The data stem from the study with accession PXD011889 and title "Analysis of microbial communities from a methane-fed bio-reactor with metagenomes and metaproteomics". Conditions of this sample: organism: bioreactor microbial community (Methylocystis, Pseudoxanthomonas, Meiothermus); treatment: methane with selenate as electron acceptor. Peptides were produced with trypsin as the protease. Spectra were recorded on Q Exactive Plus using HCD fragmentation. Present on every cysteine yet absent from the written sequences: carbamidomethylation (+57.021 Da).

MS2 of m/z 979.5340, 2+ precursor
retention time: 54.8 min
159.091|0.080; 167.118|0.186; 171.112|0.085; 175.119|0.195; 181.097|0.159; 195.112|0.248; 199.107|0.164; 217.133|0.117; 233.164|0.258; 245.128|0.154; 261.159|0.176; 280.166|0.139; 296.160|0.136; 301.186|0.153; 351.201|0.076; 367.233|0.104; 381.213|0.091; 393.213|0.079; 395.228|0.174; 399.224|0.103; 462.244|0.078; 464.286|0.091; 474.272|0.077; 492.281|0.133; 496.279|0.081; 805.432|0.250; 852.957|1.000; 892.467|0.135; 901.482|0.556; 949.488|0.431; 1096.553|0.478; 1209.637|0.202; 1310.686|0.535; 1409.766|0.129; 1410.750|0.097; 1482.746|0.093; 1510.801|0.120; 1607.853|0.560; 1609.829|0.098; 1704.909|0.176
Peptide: GVPPPTVTLFGSPFVTWR
Certainty: confident
Chemical formula: C95H140N22O23
Cleavages seen: 13 of 17
Precursor neutral mass: 1957.053 Da
Stretches of unproven order: G1-V2, P13-V15, T16-W17
Matched peaks: {"y1": 175.119, "y3": 462.244, "y6": 805.432, "y7": 892.467, "y8": 949.488, "y9": 1096.553, "y10": 1209.637, "y11": 1310.686, "y12": 1409.766, "y13": 1510.801, "y14": 1607.853, "y15": 1704.909, "y15++": 852.957, "y16++": 901.482, "b4": 351.201, "PP-CO internal": 167.118, "PT-CO internal": 171.112, "PT-H2O internal": 181.097, "PP internal": 195.112, "PT internal": 199.107, "PF-CO internal": 217.133, "LF-CO internal": 233.164, "PF internal": 245.128, "LF internal": 261.159, "PPT internal": 296.160, "PPPT internal": 393.213, "PPTV internal": 395.228, "PTVT internal": 399.224, "PPPTV internal": 492.281, "PPTVT internal": 496.279, "imm. W": 159.091}